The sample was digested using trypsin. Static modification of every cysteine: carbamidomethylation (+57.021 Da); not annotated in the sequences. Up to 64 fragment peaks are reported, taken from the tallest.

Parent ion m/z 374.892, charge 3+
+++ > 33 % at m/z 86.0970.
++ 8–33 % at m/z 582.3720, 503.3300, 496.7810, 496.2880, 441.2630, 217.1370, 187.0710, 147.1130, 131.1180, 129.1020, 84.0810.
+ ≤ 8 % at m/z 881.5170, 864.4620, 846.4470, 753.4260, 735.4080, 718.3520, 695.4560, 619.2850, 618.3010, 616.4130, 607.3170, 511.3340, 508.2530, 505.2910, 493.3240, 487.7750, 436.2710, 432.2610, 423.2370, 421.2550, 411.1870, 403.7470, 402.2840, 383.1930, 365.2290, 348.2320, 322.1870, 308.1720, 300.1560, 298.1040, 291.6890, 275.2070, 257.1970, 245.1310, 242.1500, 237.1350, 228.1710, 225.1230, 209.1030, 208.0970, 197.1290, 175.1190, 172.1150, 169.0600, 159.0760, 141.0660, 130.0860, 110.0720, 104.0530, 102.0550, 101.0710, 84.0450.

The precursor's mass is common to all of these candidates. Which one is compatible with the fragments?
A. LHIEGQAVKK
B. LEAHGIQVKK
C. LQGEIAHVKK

C

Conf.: 99%
Assigned peaks: {"86.0970": "Imm-L/I", "129.1020": "y1-18", "496.7810": "y9-17^2", "582.3720": "y5", "84.0810": "Imm-K-17", "147.1130": "y1", "441.2630": "y8^2", "496.2880": "y9-18^2", "187.0710": "int(GE)", "130.0860": "y1-17", "695.4560": "y6", "275.2070": "y2", "511.3340": "y4", "159.0760": "int(GE-28)", "225.1230": "b2-17", "242.1500": "b2", "110.0720": "Imm-H", "348.2320": "y6^2", "308.1720": "int(AHV)", "237.1350": "int(HV)", "84.0450": "Imm-E-18", "411.1870": "b4-17", "209.1030": "int(AH)", "257.1970": "y2-18", "300.1560": "int(GEI)", "365.2290": "int(HVK)", "101.0710": "Imm-Q", "403.7470": "y7-18^2", "102.0550": "Imm-E", "322.1870": "int(IAH)", "432.2610": "y8-18^2", "169.0600": "int(GE-18)", "421.2550": "int(IAHV)", "228.1710": "int(VK)", "505.2910": "y9^2", "881.5170": "y8", "291.6890": "y5^2", "493.3240": "y4-18"}